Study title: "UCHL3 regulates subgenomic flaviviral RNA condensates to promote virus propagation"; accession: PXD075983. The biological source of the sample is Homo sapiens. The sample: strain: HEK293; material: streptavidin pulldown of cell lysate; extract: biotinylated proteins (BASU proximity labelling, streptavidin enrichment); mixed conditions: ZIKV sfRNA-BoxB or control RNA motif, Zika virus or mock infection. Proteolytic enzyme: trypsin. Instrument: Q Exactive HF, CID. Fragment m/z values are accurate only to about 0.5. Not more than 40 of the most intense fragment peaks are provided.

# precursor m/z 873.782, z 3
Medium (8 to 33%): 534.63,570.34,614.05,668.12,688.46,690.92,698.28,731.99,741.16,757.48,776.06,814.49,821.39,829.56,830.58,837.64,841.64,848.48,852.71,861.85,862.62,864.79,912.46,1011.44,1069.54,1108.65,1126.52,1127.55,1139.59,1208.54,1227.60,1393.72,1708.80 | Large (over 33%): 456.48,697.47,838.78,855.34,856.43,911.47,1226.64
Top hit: [TMTpro]-DDLSLYGASPGLGGTPPSQNNVR
Certainty: fairly high
PTMs: a TMTpro tag on the N-terminus | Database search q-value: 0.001 | Protein match: Uncharacterized protein C15orf39 (C15orf39, Q6ZRI6)
Peaks accounted for:
855.34 → b15^2
911.47 → y8
456.48 → y8^2
1226.64 → b9
697.47 → y14^2
1139.59 → b8
912.46 → y8 isotope
614.05 → b9^2
688.46 → y14-H2O^2
848.48 → b5
1011.44 → b6
570.34 → b8^2
1708.80 → b15
1126.52 → y11
741.16 → y15^2
1127.55 → y11 isotope
814.49 → y7
1227.60 → b9 isotope
690.92 → b11^2
1393.72 → y14
776.06 → b13^2
1069.54 → y10
731.99 → y15-H2O^2
1208.54 → b9-H2O